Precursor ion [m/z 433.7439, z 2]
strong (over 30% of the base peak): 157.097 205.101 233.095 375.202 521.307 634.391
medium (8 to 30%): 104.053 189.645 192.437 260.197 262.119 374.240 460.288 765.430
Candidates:
1) TMLFNIK, firm
Modifications: none
Calculated monoisotopic mass: 865.4732 Da
Share of listed intensity explained: 77%
Bond coverage: 5 of 6
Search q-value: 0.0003
From protein: Glycerol kinase (glpK, A0A4P9C9B7)
Location: 190-196
Fragment annotation: 260.197: y2 +IK, 374.240: y3 +N, 521.307: y4 +F, 634.391: y5 +L, 765.430: y6 +M, 233.095: b2 +TM, 205.101: a2, 262.119: FN internal, 375.202: LFN internal, 104.053: imm M

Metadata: The biological source of the sample is Eubacterium maltosivorans. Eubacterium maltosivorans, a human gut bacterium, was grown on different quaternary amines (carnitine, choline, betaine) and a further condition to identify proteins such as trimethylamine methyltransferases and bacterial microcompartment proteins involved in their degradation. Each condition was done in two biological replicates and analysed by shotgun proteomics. Sample conditions: material: cells; medium: basal medium with 2.5 g/L peptone and 2.5 g/L yeast extract; treatment: carnitine; dose: 20 mM; time: late exponential phase. The enzyme used for digestion was trypsin. The spectra come from Orbitrap Exploris 480, and fragmentation was by HCD.